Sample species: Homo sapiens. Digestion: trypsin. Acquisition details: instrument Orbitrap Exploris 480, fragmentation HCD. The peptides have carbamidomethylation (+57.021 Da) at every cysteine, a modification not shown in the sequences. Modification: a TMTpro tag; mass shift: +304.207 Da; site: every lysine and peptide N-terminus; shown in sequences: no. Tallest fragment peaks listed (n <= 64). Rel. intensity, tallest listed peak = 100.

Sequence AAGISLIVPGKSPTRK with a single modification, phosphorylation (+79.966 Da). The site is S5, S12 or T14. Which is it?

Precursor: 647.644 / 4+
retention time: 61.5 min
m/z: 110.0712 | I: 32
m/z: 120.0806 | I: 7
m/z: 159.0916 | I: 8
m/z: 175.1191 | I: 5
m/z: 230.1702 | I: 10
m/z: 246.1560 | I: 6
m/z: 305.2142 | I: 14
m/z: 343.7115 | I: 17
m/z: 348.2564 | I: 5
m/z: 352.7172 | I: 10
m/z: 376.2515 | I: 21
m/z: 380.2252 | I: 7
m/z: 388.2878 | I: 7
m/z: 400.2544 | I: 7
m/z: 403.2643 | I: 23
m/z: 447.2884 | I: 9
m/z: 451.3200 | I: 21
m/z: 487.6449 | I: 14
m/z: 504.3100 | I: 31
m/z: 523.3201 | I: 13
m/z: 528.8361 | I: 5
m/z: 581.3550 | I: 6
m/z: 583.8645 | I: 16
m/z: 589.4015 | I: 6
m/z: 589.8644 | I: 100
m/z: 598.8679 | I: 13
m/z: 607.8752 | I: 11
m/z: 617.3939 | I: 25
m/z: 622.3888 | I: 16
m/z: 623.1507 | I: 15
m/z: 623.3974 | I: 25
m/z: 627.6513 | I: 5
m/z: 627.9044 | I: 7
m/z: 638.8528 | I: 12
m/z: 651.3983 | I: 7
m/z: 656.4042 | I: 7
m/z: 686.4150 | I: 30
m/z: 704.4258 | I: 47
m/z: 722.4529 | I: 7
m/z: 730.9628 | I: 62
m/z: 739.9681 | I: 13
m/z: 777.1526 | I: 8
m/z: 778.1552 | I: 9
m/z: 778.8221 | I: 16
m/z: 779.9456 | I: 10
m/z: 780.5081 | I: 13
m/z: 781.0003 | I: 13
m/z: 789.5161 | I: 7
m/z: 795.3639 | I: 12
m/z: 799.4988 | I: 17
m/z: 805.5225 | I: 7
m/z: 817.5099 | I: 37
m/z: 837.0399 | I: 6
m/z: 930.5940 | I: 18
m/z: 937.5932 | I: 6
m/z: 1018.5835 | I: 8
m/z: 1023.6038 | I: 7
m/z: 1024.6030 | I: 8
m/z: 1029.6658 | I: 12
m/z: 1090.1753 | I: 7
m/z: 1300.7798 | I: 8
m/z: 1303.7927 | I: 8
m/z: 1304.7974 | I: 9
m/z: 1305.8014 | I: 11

The location is S12: AAGISLIVPGKS[Phospho]PTRK. Looking at y4++ at 403.2643 and y4 at 805.5225, the match is with S12, not with T14. The signal assigned to b5 at 704.4258, b6 at 817.5099 and b7 at 930.5940 is compatible with S12 and not with S5.

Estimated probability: 99%
Assignments:
730.9628	y8-H3PO4++
704.4258	b5
817.5099	b6
504.3100	b3
686.4150	b5-H2O
623.3974	p-H3PO4++++ iso1
617.3939	b4
403.2643	y4++
451.3200	y1
376.2515	b1
930.5940	b7
799.4988	b6-H2O
623.1507	p-H3PO4++++
305.2142	tag ion
1029.6658	b8
779.9456	y8++
447.2884	b2
805.5225	y4
789.5161	a6
837.0399	y10-H3PO4++
589.4015	a4
348.2564	a1